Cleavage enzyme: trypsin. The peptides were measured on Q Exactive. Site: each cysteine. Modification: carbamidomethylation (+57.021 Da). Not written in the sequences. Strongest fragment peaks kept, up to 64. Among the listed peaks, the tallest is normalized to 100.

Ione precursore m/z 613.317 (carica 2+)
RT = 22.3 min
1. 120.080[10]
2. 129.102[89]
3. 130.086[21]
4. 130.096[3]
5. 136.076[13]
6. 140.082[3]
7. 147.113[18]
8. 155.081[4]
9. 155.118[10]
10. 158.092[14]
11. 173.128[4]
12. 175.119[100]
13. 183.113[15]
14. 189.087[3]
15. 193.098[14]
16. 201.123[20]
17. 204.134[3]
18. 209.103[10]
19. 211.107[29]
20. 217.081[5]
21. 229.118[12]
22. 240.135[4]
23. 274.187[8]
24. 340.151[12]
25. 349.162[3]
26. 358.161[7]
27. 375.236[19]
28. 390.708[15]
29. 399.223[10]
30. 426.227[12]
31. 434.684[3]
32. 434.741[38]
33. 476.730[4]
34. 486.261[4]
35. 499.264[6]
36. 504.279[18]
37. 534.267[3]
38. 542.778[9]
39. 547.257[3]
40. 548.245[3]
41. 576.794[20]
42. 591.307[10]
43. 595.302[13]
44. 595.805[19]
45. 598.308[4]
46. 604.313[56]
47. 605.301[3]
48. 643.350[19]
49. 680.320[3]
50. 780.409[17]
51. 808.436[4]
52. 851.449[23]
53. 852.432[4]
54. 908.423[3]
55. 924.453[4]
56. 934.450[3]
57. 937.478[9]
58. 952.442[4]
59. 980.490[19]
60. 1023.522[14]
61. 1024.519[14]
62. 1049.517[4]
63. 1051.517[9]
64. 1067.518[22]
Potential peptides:
#1 (+42.01)-VSEAHRETVR	0.90
Formula: C50H84N18O18; Calculated monoisotopic mass: 1224.6211 Da; Intensity explained: 63%; Backbone bonds with an ion: 8 of 9; Observed mass: 1224.619 Da; Stretches of unproven order: H5-R6
Marked peaks:
158.092 → y1-NH3
175.119 → y1
189.087 → internal-SE-CO
201.123 → a2
209.103 → internal-AH
211.107 → b2-H2O
217.081 → internal-SE
229.118 → b2
274.187 → y2
340.151 → b3-H2O
358.161 → b3
375.236 → y3
390.708 → y6-NH3++
399.223 → y6++
426.227 → y7-NH3++
434.741 → y7++
476.730 → b8++
499.264 → y8++
504.279 → y4
534.267 → y9-NH3++
542.778 → y9++
548.245 → b5-H2O
604.313 → p-H2O++
643.350 → y5-NH3
780.409 → y6-NH3
851.449 → y7-NH3
924.453 → a8
952.442 → b8
980.490 → y8-NH3
1023.522 → a9
1024.519 → a9 iso1
1051.517 → b9
1067.518 → y9-NH3